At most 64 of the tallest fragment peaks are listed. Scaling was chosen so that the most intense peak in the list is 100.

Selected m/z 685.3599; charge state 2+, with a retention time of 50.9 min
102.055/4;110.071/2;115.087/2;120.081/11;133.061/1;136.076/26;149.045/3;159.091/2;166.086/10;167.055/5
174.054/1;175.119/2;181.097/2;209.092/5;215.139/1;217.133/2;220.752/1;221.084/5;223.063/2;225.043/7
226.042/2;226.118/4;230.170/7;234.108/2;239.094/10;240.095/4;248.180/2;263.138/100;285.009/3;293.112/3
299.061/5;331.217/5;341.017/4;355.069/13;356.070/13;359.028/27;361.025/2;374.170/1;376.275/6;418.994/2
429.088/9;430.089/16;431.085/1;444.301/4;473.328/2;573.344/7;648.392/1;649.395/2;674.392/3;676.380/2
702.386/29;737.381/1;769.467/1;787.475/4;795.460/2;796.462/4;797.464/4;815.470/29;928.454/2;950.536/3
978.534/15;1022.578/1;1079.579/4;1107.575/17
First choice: (tmt)-TIEEIYEPF [very strong]
Modified residues: a TMT 6/10/11-plex tag on the N-terminus
Bonds covered: 8 of 8
From protein: Holliday junction branch migration complex subunit RuvB (ruvB, A0A6P1ZI36)
Organism: Oceanidesulfovibrio marinus
Cleavage: one end was not made by the enzyme
Residues whose order the peaks leave open: none
Annotation: 166.086 [y1] | 263.138 [y2] | 331.217 [b1] | 444.301 [b2] | 573.344 [b3] | 702.386 [b4] | 815.470 [b5] | 978.534 [b6] | 1107.575 [b7] | 374.170 [y3-18] | 797.464 [b5-18] | 674.392 [a4] | 787.475 [a5] | 950.536 [a6] | 1079.579 [a7] | 293.112 [YE internal] | 102.055 [imm(E)] | 120.081 [imm(F)] | 136.076 [imm(Y)] | 230.170 [whole tag]

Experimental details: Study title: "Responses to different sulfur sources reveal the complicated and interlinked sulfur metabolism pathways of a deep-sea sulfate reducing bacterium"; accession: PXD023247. The origin of the sample is Oceanidesulfovibrio marinus. Conditions of this sample: run type: fraction series; strain: CS1; material: cells. The proteins had been digested by trypsin. Peptides were fragmented with HCD and the spectra were recorded on Q Exactive Plus.